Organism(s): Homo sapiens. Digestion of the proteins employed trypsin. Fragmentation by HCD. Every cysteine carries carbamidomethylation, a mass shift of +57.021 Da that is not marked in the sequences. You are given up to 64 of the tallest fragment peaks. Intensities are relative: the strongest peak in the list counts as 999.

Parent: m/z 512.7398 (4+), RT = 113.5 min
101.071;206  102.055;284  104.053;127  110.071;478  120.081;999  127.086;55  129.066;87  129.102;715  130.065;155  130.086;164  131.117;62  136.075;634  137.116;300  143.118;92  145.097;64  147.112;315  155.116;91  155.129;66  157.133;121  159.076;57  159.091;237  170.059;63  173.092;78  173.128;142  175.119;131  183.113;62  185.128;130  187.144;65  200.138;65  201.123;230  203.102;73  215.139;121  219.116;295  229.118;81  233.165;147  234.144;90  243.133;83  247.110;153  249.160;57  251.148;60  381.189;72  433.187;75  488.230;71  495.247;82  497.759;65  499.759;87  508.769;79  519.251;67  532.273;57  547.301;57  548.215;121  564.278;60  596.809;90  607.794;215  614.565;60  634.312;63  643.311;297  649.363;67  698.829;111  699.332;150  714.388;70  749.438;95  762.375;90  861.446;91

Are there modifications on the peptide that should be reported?
Yes. The peptide carries the following: oxidation on M1.

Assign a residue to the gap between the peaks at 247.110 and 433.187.
For a gap of 186.077, the match is tryptophan (W), with residue mass 186.079.

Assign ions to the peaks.
imm(F) (120.081), y1-H2O+ (129.102), imm(Y) (136.075), imm(H) (110.071), y1+ (147.112), y10++ (643.311), a2+ (219.116), imm(E) (102.055), imm(W) (159.091), y9++ (607.794), imm(Q) (101.071), y1-NH3+ (130.086), b2+ (247.110), y11-NH3++ isotope (699.332), imm(M) (104.053), b4+ (548.215), y11-NH3++ (698.829), y6+ (861.446), y7++ (499.759), b3+ (433.187), b2-CH4SO+ (183.113), y8++ (564.278), internal AS (159.076)

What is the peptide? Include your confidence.
M[Oxidation]VWDSQASEHFFEYKK
Confidence in the match: secure

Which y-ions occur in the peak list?
y1, y6, y7, y8, y9 and y10.

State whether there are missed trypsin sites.
1, C-terminal to K15.

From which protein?
Chitinase domain-containing protein 1 (CHID1, Q9BWS9), residues 332 to 347.